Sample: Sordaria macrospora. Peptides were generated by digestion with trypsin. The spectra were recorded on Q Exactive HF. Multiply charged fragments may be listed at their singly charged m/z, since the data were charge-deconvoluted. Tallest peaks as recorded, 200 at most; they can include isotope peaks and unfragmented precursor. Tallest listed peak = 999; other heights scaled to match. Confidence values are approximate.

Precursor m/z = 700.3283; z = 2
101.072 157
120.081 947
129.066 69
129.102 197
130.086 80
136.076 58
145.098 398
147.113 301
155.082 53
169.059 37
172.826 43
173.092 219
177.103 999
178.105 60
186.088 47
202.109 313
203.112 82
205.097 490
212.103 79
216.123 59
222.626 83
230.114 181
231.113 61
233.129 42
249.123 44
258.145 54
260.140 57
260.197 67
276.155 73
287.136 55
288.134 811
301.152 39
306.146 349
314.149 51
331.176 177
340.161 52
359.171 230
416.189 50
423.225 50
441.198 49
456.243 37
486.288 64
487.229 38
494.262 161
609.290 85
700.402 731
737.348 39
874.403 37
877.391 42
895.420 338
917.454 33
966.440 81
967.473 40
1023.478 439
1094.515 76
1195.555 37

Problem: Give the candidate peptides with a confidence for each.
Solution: GFTAGAGTQDAFEK (confident, 99%)

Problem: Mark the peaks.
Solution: 101.072 Imm-Q; 120.081 Imm-F; 129.066 int AG; 129.102 y1-H2O; 130.086 y1-NH3; 145.098 int TA-CO; 147.113 y1; 155.082 int TA-H2O; 173.092 int TA; 177.103 a2; 178.105 a2 13C; 186.088 int GAG; 205.097 b2; 212.103 int TQ-H2O; 230.114 int TQ; 231.113 int FT-H2O; 249.123 int FT; 258.145 y2-H2O; 276.155 y2; 287.136 int GTQ; 288.134 b3-H2O; 301.152 int TAGA; 306.146 b3; 359.171 b4-H2O; 423.225 y3; 487.229 b6-H2O; 494.262 y4; 609.290 y5; 737.348 y6; 895.420 y8; 1023.478 y10; 1094.515 y11; 1195.555 y12

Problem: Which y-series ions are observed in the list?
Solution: y1, y2, y3, y4, y5, y6, y8, y10, y11 and y12.

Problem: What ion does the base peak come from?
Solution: The ion at m/z 177.103 is a2, corresponding to the first 2 residues (GF), charge 1+, minus CO.

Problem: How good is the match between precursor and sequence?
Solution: +0.3 ppm, based on a calculated m/z of 700.3281.

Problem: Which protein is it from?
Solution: Peptidase M20 dimerisation domain-containing protein (SMACR_05132, A0A8S8ZRJ3), residues 191 to 204.